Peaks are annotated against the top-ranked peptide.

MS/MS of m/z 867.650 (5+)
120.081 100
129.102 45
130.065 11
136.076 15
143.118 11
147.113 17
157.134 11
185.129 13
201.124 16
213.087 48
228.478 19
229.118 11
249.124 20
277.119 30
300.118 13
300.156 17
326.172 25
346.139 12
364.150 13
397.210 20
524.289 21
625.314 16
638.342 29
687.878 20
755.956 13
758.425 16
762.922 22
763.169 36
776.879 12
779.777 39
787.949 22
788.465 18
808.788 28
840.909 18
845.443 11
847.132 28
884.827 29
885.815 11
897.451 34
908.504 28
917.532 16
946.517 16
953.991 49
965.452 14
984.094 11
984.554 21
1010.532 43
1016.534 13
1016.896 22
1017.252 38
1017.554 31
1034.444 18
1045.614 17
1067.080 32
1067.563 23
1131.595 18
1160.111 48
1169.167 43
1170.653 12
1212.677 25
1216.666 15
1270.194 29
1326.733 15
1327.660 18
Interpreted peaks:
147.11 → y_1 +K
917.53 → y_8
984.09 → y_17 2+
1169.17 → y_21 2+
779.78 → y_21 3+
1212.68 → y_22 2+ +S
808.79 → y_22 3+
1270.19 → y_23 2+ +D
847.13 → y_23 3+
1326.73 → y_24 2+ +L
884.83 → y_24 3+
908.50 → y_25 3+ +A
1016.90 → y_28 3+ +PDL
277.12 → b_2 +FE
364.15 → b_3 +S
129.10 → y_1-H2O
346.14 → b_3-H2O
1034.44 → b_10-H2O
249.12 → a_2
300.12 → internal-SPD
300.16 → internal-DLA
326.17 → internal-PDL
397.21 → internal-PDLA
120.08 → F immonium
Assignment: FESITTNGDSFSPDLALDSPGTDHFVIIAQLKEEVATLKK, 0.90
Modified residues: none | Formula: C194H305N47O65 | Calculated monoisotopic mass: 4333.2006 Da | Matched intensity: 43% | Cleavages seen: 11 of 39 | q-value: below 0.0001 | From protein: Protein FAM76A (FAM76A, Q8TAV0) | Protein positions: 191-230 | Organism: Homo sapiens | Observed mass: 4333.214 Da | Residues whose order the peaks leave open: F1-E2, I4-S12, P13-L15, P20-D23, H24-K32, E33-K39

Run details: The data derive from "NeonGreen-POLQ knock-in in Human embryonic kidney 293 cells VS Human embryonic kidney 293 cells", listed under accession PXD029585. Sample: Homo sapiens. Experimental condition: strain: HEK-293T; material: nuclear extract; extract: mNeonGreen-Trap immunoprecipitation. Enzyme used for proteolysis: trypsin. Acquisition details: instrument Orbitrap Exploris 480, fragmentation HCD.